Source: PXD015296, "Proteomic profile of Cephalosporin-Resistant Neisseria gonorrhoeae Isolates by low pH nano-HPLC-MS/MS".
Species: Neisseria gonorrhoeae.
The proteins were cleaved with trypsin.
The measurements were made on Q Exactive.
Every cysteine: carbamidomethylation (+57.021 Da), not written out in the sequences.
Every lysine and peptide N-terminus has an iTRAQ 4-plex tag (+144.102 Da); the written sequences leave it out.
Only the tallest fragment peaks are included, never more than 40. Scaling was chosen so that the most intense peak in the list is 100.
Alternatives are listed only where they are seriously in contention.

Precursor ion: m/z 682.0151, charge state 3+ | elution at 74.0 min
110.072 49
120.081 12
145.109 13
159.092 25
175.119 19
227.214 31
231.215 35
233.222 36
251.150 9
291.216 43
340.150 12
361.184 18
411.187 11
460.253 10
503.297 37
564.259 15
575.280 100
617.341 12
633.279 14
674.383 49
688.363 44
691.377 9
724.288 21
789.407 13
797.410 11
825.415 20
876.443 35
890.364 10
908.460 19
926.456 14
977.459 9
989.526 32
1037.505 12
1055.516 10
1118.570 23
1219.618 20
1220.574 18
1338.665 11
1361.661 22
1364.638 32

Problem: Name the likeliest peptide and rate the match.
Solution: TDVDLHTELSDGIESLR [99%]

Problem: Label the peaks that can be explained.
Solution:
* 575.28 = b4
* 674.38 = y6
* 110.07 = immonium H
* 688.36 = b5
* 876.44 = y8
* 989.53 = y9
* 1118.57 = y10
* 1219.62 = y11
* 825.42 = b6
* 175.12 = y1
* 908.46 = b7-H2O
* 361.18 = b2
* 789.41 = y7
* 145.11 = intact tag
* 1037.51 = b8-H2O
* 1338.67 = y12-H2O
* 1055.52 = b8
* 460.25 = b3
* 251.15 = int LH